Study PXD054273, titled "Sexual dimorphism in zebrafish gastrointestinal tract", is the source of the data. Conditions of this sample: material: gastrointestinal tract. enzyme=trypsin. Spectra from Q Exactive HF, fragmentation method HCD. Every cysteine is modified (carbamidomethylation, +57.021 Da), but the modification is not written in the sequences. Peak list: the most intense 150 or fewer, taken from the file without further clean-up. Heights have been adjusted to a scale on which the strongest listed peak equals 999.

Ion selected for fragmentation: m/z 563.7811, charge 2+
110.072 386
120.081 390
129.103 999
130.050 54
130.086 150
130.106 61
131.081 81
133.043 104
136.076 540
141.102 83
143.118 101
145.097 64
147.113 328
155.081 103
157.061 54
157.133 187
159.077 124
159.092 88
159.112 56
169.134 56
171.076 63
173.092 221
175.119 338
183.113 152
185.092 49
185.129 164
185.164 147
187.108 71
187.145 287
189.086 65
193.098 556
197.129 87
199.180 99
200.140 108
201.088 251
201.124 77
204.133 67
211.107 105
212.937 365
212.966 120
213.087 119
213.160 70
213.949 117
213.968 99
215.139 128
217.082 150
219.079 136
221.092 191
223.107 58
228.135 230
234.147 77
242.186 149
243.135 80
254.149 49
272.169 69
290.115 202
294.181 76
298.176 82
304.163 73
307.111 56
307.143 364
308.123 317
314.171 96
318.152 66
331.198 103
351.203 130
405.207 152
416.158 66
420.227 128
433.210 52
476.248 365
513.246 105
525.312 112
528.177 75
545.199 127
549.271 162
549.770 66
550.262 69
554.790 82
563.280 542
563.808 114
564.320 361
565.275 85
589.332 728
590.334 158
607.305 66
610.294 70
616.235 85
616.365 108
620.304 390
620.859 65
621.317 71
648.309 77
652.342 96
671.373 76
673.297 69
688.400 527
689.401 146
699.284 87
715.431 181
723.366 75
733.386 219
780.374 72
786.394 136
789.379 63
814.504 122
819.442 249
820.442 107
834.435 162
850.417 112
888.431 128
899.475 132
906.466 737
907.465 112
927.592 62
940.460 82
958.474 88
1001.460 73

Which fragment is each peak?
136.076 -> Imm-Y; 175.119 -> y1; 193.098 -> a2; 221.092 -> b2; 290.115 -> b3-H2O; 304.163 -> y2; 308.123 -> b3; 405.207 -> y3; 476.248 -> y4; 589.332 -> y5; 590.334 -> y5 isotope; 671.373 -> y6-NH3; 688.400 -> y6; 689.401 -> y6 isotope; 819.442 -> y7; 820.442 -> y7 isotope; 906.466 -> y8; 907.465 -> y8 isotope

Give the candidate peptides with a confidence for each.
GYSMVLATER 99%

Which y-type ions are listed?
y1, y2, y3, y4, y5, y6, y7 and y8.

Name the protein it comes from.
Sucrase-isomaltase, intestinal (si, A0AC58HWA7), residues 550 to 559.